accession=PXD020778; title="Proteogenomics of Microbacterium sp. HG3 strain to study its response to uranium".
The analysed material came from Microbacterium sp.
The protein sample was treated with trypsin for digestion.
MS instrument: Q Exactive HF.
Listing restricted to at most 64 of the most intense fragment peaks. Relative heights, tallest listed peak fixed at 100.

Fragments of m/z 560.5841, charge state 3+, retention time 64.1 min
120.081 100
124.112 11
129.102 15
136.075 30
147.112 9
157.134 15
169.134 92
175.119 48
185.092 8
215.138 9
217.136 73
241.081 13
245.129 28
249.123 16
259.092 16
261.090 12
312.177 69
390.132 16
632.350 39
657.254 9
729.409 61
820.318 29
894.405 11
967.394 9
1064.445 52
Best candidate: IMEELPFYDDDHR [99%]
PTMs: none
Formula: C74H106N18O25S
Theoretical neutral mass: 1678.7297 Da
Precursor error: +0.4 ppm
Intensity explained: 64%
Bond coverage: 7 of 12
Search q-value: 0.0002
Order taken from the database: I1-M2, E3-L5
Marked peaks: 120.081 [F immonium] | 217.136 [a2] | 312.177 [y2] | 1064.445 [y8] | 175.119 [y1] | 136.075 [Y immonium] | 820.318 [y6] | 245.129 [b2] | 390.132 [int. MEE] | 259.092 [int. EE] | 241.081 [int. EE-H2O] | 261.090 [int. ME] | 657.254 [y5] | 967.394 [y7]